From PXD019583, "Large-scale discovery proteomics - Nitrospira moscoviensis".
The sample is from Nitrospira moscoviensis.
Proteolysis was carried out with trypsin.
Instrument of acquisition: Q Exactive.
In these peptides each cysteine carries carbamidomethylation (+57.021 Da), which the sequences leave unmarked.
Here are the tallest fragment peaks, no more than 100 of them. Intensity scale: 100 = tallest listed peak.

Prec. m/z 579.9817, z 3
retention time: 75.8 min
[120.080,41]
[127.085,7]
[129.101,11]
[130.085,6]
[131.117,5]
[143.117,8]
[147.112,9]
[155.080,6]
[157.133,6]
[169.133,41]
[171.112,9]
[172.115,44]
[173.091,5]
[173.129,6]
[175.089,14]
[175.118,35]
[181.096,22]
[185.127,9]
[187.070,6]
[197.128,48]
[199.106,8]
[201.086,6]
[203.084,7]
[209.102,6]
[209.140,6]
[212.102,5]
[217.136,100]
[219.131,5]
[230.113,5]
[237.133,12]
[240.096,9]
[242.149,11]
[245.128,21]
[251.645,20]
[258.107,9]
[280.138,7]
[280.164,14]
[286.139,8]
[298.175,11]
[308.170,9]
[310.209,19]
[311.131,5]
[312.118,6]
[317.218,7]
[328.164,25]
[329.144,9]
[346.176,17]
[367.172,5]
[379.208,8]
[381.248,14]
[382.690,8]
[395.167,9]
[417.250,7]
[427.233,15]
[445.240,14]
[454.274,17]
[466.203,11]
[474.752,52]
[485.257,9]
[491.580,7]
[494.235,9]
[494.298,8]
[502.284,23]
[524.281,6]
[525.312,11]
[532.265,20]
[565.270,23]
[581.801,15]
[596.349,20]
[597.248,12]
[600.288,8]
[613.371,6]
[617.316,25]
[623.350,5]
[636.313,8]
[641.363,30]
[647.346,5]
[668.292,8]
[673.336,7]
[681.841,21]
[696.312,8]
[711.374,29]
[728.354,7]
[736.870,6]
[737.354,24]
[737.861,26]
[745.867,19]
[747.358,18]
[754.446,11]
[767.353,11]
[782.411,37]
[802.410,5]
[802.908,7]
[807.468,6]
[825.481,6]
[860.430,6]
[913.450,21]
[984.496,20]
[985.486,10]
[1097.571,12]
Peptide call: FPTVPVIAMADAAHVAK, probability 99%
Molecular formula: C80H128N20O21S
Bonds covered: 13 of 16
Species: Nitrospira moscoviensis
Peak assignments:
120.08,imm. F
129.10,y(1)-H2O
130.09,y(1)-NH3
147.11,y(1)
217.14,a(2)
219.13,y(4)-NH3²⁺
245.13,b(2)
258.11,int ADA
280.14,int AAH
280.16,int PTV-H2O
298.18,int PTV
308.17,int AHV
310.21,int PVI
317.22,y(3)
328.16,b(3)-H2O
329.14,int ADAA
346.18,b(3)
379.21,int AAHV
381.25,int PVIA
395.17,int DAAH
417.25,a(4)
427.23,b(4)-H2O
445.24,b(4)
454.27,y(4)
494.30,int PTVPV
524.28,b(5)-H2O
525.31,y(5)
596.35,y(6)
613.37,a(6)
623.35,b(6)-H2O
641.36,b(6)
647.35,y(13)²⁺
711.37,y(7)
754.45,b(7)
782.41,y(8)
807.47,b(8)-H2O
825.48,b(8)
913.45,y(9)
984.50,y(10)
1097.57,y(11)